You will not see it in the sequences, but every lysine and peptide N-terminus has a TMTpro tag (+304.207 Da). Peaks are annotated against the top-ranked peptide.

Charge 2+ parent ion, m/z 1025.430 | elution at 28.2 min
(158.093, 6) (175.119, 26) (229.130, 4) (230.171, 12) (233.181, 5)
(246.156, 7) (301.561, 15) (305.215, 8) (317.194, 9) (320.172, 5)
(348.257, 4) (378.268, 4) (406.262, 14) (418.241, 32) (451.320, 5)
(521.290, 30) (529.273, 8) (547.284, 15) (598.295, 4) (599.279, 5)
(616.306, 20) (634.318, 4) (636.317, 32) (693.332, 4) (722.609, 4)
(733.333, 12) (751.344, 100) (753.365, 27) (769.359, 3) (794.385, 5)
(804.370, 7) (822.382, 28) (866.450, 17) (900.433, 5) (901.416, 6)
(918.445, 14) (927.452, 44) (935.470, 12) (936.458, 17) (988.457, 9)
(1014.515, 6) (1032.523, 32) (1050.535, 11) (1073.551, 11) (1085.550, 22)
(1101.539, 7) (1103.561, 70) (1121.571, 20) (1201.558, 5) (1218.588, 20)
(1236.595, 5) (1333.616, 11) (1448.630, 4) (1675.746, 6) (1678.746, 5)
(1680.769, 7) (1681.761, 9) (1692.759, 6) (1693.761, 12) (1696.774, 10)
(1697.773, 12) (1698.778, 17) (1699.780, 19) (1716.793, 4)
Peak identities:
mz,ion
175.119,y1
246.156,y2
317.194,y3
418.241,y4
547.284,y5
406.262,b1
521.290,b2
636.317,b3
751.344,b4
822.382,b5
158.093,y1-NH3
229.130,y2-NH3
529.273,y5-H2O
616.306,y6-H3PO4
753.365,y7-H3PO4
866.450,y8-H3PO4
733.333,b4-H2O
804.370,b5-H2O
901.416,b6-H2O
988.457,b7-H3PO4
1101.539,b8-H3PO4
378.268,a1
794.385,a5
305.215,tag ion
Top hit: TDDDAPS(ph)LHS(ph)ETAAR (prob. 0.98)
Modifications: phosphorylation on S7 and phosphorylation on S10 | Theoretical neutral mass: 2048.8414 Da | Bond coverage: 10 of 14 | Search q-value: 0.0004 | Protein: Metabotropic glutamate receptor 5 (Grm5, Q3UVX5) | Protein's organism: Mus musculus | Measured neutral mass: 2048.845 Da | Residues the ladder does not order: P6-S10

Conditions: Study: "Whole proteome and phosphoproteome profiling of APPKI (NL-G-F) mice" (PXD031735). Sampled organism(s): Mus musculus. The sample: material: brain. The digesting enzyme was trypsin. The spectra come from Q Exactive HF, and fragmentation was by HCD.